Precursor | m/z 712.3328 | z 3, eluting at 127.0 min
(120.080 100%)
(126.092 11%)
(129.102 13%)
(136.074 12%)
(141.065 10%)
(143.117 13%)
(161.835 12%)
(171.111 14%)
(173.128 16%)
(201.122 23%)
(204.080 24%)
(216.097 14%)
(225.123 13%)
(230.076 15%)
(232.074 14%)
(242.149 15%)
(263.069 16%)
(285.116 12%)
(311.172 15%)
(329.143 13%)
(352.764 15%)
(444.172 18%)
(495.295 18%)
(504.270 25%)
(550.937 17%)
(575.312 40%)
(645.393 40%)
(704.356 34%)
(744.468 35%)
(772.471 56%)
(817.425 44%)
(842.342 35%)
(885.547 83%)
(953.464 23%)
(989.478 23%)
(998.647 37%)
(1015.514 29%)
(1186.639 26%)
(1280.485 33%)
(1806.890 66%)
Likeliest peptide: NDVDLQEEIDM(ox)LEASLER [probable, 90%]
Modifications: oxidation on M11; Chemical formula: C87H143N23O37S; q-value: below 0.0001; Measured neutral mass: 2133.977 Da; Stretches of unproven order: N1-D2, L5-M11, S15-R18
Marked peaks:
| m/z | ion |
|---|---|
| 230.076 | b2 |
| 329.143 | b3 |
| 444.172 | b4 |
| 504.270 | y4 |
| 575.312 | y5 |
| 704.356 | y6 |
| 817.425 | y7 |
| 953.464 | y16^2 |

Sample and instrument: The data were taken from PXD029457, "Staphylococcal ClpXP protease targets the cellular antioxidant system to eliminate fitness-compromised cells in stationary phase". The sample was obtained from Staphylococcus aureus. Digestion was done with trypsin. The peptides were measured on Orbitrap Fusion Lumos.